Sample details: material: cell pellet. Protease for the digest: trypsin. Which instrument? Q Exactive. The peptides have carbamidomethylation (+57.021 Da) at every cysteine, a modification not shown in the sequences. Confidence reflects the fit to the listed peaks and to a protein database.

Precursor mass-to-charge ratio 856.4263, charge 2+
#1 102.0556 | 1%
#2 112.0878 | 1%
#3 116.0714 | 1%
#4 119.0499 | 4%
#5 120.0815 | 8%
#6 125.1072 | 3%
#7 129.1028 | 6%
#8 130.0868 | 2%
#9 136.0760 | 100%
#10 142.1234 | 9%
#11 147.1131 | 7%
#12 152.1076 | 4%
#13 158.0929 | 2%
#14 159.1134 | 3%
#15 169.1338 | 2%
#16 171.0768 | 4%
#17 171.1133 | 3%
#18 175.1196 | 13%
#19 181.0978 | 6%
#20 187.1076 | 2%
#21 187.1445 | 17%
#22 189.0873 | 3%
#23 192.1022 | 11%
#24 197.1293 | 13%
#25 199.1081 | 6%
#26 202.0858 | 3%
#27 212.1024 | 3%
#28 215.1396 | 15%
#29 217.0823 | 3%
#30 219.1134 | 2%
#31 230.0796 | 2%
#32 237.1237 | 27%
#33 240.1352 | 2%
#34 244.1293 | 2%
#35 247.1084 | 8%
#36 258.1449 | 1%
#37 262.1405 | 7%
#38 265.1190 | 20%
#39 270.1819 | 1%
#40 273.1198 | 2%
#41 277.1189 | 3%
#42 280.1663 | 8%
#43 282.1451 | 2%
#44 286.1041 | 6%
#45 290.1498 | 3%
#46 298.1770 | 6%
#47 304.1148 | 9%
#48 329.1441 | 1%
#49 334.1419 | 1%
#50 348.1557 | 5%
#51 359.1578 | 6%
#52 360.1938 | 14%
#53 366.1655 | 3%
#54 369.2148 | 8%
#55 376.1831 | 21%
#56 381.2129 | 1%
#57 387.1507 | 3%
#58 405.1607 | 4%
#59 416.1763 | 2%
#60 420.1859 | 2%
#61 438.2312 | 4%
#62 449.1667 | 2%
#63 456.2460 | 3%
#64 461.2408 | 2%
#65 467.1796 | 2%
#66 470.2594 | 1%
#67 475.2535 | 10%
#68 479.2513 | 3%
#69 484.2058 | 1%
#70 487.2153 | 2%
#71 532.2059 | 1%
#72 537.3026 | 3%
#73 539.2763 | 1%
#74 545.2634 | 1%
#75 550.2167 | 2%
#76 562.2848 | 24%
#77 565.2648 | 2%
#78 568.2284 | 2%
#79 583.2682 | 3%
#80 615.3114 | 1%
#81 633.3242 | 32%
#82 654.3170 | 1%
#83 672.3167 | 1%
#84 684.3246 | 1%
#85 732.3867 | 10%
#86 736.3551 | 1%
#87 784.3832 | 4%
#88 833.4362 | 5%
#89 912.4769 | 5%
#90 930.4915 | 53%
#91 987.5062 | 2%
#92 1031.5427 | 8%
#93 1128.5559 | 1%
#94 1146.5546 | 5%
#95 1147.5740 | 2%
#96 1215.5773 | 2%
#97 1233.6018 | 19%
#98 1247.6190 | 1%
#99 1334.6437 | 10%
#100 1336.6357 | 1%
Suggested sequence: LTYTSDTPTVASVNDK, very strong, 99%
Calculated monoisotopic mass: 1710.8312 Da; Precursor mass error: +4.0 ppm; Bond coverage: 14 of 15; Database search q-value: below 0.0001; Protein match: BIG2 domain-containing protein (HMPREF9195_00010, A0AA87TFW0); Precursor neutral mass: 1710.838 Da; Residues the ladder does not order: L1-T2
Peaks accounted for: immonium Y 136.0760, y_9 930.4915, y_6 633.3242, int. TY-CO 237.1237, y_5 562.2848, y_3 376.1831, int. TY 265.1190, y_12 1233.6018, a_2 187.1445, b_2 215.1396, b_3-H2O 360.1938, b_2-H2O 197.1293, y_4 475.2535, y_7 732.3867, y_13 1334.6437, int. TSD 304.1148, int. TY-H2O 247.1084, y_10 1031.5427, int. PTVA 369.2148, int. PTV-H2O 280.1663, y_2 262.1405, y_1 147.1131, int. TP 199.1081, int. PTV 298.1770, int. TSD-H2O 286.1041, y_3-NH3 359.1578, y_1-H2O 129.1028, int. TP-H2O 181.0978, y_9-H2O 912.4769, int. TYT-H2O 348.1557, y_11 1146.5546, y_8 833.4362, int. TS-H2O 171.0768, int. TSDT 405.1607, int. TYT 366.1655, int. PTVAS 456.2460, int. DT 217.0823, int. TS 189.0873, b_4 479.2513, int. SV-CO 159.1134, int. VA 171.1133, y_1-NH3 130.0868, int. YTSD 467.1796, int. SV 187.1076, int. SVND 416.1763, int. ND 230.0796, int. VAS-H2O 240.1352, y_11-NH3++ 565.2648, y_12-H2O 1215.5773, y_2-H2O 244.1293, b_4-H2O 461.2408, y_6-H2O 615.3114, y_5-NH3 545.2634, y_11-H2O 1128.5559, int. VND 329.1441, int. VAS 258.1449